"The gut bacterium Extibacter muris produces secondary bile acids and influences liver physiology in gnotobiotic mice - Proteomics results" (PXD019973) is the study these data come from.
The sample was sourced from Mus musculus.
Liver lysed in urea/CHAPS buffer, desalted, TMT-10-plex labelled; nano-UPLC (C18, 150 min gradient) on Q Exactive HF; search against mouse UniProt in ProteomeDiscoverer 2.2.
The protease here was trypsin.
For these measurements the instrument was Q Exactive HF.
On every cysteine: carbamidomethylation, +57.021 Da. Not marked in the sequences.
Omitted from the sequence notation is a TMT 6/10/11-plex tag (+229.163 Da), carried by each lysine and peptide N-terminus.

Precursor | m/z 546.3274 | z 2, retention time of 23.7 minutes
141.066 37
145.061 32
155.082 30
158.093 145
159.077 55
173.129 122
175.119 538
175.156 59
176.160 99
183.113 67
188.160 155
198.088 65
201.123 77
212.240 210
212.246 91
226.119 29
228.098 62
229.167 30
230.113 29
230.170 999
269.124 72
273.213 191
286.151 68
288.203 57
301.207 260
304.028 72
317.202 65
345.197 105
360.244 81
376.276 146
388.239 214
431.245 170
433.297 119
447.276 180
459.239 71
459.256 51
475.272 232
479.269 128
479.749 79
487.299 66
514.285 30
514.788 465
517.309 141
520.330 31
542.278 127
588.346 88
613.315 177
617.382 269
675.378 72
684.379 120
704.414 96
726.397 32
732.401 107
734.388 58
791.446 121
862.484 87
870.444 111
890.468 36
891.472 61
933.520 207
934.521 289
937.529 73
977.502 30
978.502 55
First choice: ASSPSGK
Certainty: very strong
Modifications: only the fixed ones
Chemical formula: C41[13C]8H84N10[15N]2O15
Calculated mass: 1090.6388 Da
Precursor mass error: +1.3 ppm
Bond coverage: 6 of 6
From protein: Threonine--tRNA ligase 1, cytoplasmic (Tars1, Q9D0R2)
Observed mass: 1090.640 Da
Residues the ladder does not order: none
Annotation: y1 = 376.276; y2 = 433.297; y3 = 520.330; y4 = 617.382; y5 = 704.414; y6 = 791.446; b1 = 301.207; b2 = 388.239; b3 = 475.272; a1 = 273.213; a2 = 360.244; a3 = 447.276; whole tag = 230.170